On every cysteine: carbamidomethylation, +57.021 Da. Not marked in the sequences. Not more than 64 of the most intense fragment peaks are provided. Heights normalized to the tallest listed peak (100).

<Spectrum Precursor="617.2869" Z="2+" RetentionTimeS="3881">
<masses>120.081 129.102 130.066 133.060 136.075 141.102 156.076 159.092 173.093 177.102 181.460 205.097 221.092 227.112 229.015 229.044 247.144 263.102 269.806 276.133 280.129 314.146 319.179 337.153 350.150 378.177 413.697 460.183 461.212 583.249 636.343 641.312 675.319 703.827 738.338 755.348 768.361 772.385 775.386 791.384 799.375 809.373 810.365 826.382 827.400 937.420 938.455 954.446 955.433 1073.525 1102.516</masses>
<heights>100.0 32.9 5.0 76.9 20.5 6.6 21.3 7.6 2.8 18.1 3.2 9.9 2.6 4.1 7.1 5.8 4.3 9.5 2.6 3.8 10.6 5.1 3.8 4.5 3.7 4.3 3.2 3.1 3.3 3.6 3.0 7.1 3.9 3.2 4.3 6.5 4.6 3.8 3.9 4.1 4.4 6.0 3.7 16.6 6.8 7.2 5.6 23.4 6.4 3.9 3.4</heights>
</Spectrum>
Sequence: KWYYNAAGFN
Estimated confidence: almost certain, 99%
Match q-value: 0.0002; Species: Homo sapiens
Peak annotations: imm F (120.081) | y1 (133.060) | imm Y (136.075) | imm W (159.092) | int GF-CO (177.102) | int GF (205.097) | y2-NH3 (263.102) | int AGF (276.133) | y2 (280.129) | int NAAG (314.146) | y3 (337.153) | int WY (350.150) | b5++ (378.177) | b6++ (413.697) | b3-NH3 (461.212) | b4 (641.312) | b5 (755.348) | b6 (826.382) | b8-NH3 (937.420) | b8 (954.446)

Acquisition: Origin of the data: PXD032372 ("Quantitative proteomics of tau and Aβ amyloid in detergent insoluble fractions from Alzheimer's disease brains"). The specimen is from Homo sapiens. Recorded for this sample: material: frontal cortex; clinical group: Alzheimer's disease. Enzyme used for proteolysis: Lys-N. The mass spectrometer used was Orbitrap Eclipse, with HCD as the fragmentation method.